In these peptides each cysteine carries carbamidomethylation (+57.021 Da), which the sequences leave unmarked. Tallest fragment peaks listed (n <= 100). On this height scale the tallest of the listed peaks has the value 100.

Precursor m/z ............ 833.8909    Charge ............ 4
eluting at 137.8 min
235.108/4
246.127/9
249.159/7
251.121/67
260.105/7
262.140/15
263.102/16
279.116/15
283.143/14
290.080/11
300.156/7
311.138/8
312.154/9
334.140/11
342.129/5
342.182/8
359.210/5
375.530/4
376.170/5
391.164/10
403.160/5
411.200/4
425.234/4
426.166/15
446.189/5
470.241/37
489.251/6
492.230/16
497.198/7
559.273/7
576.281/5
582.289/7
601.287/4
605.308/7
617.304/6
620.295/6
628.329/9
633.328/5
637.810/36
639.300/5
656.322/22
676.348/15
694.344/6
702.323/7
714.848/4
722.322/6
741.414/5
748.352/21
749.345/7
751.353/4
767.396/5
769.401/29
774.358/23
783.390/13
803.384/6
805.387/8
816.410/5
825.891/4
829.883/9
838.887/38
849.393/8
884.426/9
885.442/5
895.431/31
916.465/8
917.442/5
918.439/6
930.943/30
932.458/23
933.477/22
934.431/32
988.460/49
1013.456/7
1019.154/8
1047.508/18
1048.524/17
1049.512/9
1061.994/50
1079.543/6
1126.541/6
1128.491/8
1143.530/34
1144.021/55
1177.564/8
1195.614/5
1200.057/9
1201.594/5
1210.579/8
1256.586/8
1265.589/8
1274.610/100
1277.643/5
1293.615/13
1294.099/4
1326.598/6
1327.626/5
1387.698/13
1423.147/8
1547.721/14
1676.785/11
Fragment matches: 262.14 [y2]; 492.23 [y4]; 605.31 [y5]; 676.35 [y6]; 805.39 [y7]; 933.48 [y8]; 1048.52 [y9]; 1177.56 [y10]; 1274.61 [y11]; 637.81 [y11++]; 1387.70 [y12]; 694.34 [y12++]; 1547.72 [y13]; 774.36 [y13++]; 1676.79 [y14]; 838.89 [y14++]; 895.43 [y15++]; 930.94 [y16++]; 988.46 [y17++]; 1061.99 [y18++]; 1143.53 [y19++]; 1200.06 [y20++]; 279.12 [b2]; 376.17 [b3]; 489.25 [b4]; 620.30 [b5]; 748.35 [b6]; 934.43 [b7]; 1047.51 [b8]; 1210.58 [b9]; 916.47 [y8-NH3]; 1256.59 [y11-H2O]; 829.88 [y14-H2O++]; 251.12 [a2]; 235.11 [internal FD-CO]; 260.11 [internal MQ]; 263.10 [internal FD]; 283.14 [internal YF-CO]; 290.08 [internal EC]; 300.16 [internal DAL]; 311.14 [internal YF]; 334.14 [internal FDA]; 342.13 [internal PED]; 342.18 [internal MPI]; 426.17 [internal YFD]; 446.19 [internal MQW]; 470.24 [internal PIMQ]; 559.27 [internal IMQW]; 656.32 [internal PIMQW]; 769.40 [internal PIMQWL]
ID: FMPIMQWLYFDALECLPEDKEALTEDK - 99%
Modified residues: only the fixed ones
Elemental formula: C152H226N32O46S3
Precursor mass error: -4.4 ppm
Cleavages seen: 23 of 26
From protein: Ubiquitin-like modifier-activating enzyme 1 (Uba1, G3IBG3)
Protein positions: 417-443
Precursor neutral mass: 3331.534 Da
Order taken from the database: F1-M2, T24-E25, D26-K27

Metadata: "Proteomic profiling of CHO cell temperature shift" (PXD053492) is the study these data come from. Origin (species): Cricetulus griseus. Sample conditions: strain: CHO-K1 (monoclonal antibody producing); material: cells; medium: SFM-II; treatment: 37 °C (no shift). The protease used was trypsin. Spectra were recorded on Orbitrap Eclipse using HCD fragmentation.